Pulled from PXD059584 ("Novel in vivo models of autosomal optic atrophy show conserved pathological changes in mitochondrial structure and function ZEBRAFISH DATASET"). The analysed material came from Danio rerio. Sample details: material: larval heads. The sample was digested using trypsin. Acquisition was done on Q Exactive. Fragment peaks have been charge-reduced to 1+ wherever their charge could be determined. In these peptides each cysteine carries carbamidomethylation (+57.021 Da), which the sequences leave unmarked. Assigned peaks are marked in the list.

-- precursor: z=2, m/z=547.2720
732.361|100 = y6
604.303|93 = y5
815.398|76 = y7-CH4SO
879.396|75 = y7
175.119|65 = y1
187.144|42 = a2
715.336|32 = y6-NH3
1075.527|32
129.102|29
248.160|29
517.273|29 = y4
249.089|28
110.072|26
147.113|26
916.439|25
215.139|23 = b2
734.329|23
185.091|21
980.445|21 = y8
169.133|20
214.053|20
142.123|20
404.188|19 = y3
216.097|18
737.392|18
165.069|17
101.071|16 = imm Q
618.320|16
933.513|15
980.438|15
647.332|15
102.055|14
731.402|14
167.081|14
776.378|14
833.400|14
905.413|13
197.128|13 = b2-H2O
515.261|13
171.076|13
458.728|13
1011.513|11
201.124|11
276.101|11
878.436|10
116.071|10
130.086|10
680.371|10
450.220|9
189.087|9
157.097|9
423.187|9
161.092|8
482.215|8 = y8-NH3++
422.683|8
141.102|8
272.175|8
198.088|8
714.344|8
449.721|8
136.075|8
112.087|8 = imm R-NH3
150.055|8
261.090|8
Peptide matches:
* ITM[Oxidation]QSLNDR [90%]
PTMs: oxidation on M3; Monoisotopic mass: 1092.5234 Da; Matched intensity: 46%; Cleavages seen: 7 of 8; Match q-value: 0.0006; Source protein: Keratin, type 1, gene 19d (krt1-19d, Q1LXK0); Location: 75-83; Species: Danio rerio; Order taken from the database: N7-D8